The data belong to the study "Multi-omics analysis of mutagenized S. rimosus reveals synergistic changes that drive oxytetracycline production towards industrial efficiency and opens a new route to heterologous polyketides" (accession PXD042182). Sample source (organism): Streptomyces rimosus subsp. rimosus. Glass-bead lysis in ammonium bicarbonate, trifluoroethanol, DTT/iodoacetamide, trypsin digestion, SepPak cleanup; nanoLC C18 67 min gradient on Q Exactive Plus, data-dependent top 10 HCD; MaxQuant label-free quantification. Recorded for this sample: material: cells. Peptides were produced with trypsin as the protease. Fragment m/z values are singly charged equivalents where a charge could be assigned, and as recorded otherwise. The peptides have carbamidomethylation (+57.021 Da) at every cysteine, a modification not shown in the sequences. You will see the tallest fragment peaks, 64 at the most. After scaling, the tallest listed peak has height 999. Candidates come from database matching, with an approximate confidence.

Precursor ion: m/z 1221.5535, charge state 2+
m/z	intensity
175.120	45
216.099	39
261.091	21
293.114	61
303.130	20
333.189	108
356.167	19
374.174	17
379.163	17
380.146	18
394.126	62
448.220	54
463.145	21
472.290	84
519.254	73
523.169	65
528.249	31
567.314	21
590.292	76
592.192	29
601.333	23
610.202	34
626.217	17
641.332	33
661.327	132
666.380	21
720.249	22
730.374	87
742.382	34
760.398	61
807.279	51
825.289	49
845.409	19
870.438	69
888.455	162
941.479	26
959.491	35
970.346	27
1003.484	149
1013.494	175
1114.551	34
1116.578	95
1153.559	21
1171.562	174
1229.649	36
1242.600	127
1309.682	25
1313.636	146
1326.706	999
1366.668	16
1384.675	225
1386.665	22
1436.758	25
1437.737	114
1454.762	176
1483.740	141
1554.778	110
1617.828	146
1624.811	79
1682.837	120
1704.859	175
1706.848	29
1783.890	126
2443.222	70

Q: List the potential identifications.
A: DDYESQSYQPLLDQVAAADSAR
Estimated probability: 0.99
Competing matches: nothing close

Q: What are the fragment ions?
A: 175.120 (y1); 216.099 (internal SQ); 293.114 (internal YE); 303.130 (internal SQS); 333.189 (y3); 379.163 (internal QSY); 380.146 (internal YES); 394.126 (b3); 448.220 (y4); 519.254 (y5); 523.169 (b4); 567.314 (internal PLLDQ); 590.292 (y6); 592.192 (b5-18); 610.202 (b5); 661.327 (y7); 666.380 (internal PLLDQV); 720.249 (b6-18); 742.382 (y8-18); 760.398 (y8); 807.279 (b7-18); 825.289 (b7); 888.455 (y9); 970.346 (b8-18); 1003.484 (y10); 1116.578 (y11); 1229.649 (y12); 1309.682 (y13-17); 1326.706 (y13); 1436.758 (y14-18); 1437.737 (y14-17); 1454.762 (y14); 1617.828 (y15); 1704.859 (y16)

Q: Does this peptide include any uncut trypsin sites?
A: No site was missed.

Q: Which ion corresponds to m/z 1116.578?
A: Identity of m/z 1116.578: y11 - the last 11 residues (LDQVAAADSAR), charge 1+.

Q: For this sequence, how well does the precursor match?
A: With a calculated m/z of 1221.5564, the error comes to -2.4 ppm.

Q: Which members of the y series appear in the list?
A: y1, y3, y4, y5, y6, y7, y8, y9, y10, y11, y12, y13, y14, y15 and y16.